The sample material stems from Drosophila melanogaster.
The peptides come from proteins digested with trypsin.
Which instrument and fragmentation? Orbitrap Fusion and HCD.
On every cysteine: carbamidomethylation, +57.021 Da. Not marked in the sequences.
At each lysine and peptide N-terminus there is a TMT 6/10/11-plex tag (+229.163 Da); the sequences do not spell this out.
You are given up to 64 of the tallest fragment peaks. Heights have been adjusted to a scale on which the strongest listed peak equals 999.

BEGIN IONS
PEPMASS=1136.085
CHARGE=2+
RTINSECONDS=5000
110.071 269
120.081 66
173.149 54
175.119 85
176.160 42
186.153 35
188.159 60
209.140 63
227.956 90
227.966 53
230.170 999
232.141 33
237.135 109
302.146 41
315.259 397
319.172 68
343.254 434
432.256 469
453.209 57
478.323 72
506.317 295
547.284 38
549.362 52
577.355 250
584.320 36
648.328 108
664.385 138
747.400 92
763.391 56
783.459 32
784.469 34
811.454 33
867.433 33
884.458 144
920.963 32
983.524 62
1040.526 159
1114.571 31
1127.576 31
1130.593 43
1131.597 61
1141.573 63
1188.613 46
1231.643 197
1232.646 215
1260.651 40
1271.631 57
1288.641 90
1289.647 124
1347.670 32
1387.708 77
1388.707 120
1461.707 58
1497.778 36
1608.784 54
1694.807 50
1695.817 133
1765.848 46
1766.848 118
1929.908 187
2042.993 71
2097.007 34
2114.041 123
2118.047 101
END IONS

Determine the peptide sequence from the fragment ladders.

The neutral mass is 2270.155 Da for the 2+ precursor at m/z 1136.085.

y fragments, read from the C-terminus, starting with one water and one proton (19.018):
y1 175.119: +156.101 = R
y2 232.141: +57.022 = G
y3 319.172: +87.031 = S
y4 432.256: +113.084 = L/I
y5 547.284: +115.028 = D
y6 648.328: +101.044 = T
y7 747.400: +99.072 = V
y8 884.458: +137.058 = H
y9 983.524: +99.066 = V
y10 1130.593: +147.069 = F
y11 1231.643: +101.050 = T
y? 1694.807: +463.164 = an unassigned stretch
y? 1765.848: +71.041 = A
The whole peptide (MH+) lies 505.31 above the last y ion, matching a gap that could be L/I + Y, after taking off the terminal +229.16

b series, reading in from the N-terminus, initial value a proton (1.007):
b1 343.254: +342.247 = L/I with the terminal +229.16
b2 506.317: +163.063 = Y
b3 577.355: +71.038 = A
b4 664.385: +87.030 = S
b5 811.454: +147.069 = F
b7 1040.526: +229.072 = a gap that could be D + N
b8 1141.573: +101.047 = T
b9 1288.641: +147.068 = F
b10 1387.708: +99.067 = V

Putting the steps together: LYASF{229.072}TFVHVTDLSGR. This is not a full sequence. Read L as L or I.

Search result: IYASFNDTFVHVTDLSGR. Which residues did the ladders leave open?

Gap 229.072 -> ND (229.070)
Peptide mass: 2270.153 Da (calculated).

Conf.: 99%
Peak assignments:
mz,ion
110.071,imm(H)
120.081,imm(F)
175.119,y(1)
209.140,int. VH-CO
230.170,tag ion
232.141,y(2)
237.135,int. VH
302.146,y(3)-NH3
315.259,a(1)
319.172,y(3)
343.254,b(1)
432.256,y(4)
453.209,int. HVTD
478.323,a(2)
506.317,b(2)
547.284,y(5)
549.362,a(3)
577.355,b(3)
648.328,y(6)
664.385,b(4)
747.400,y(7)
783.459,a(5)
811.454,b(5)
867.433,y(8)-NH3
884.458,y(8)
983.524,y(9)
1040.526,b(7)
1127.576,parent-NH3++
1130.593,y(10)
1141.573,b(8)
1231.643,y(11)
1232.646,y(11) M+1
1260.651,a(9)
1288.641,b(9)
1289.647,b(9) M+1
1387.708,b(10)
1388.707,b(10) M+1
1694.807,y(15)
1765.848,y(16)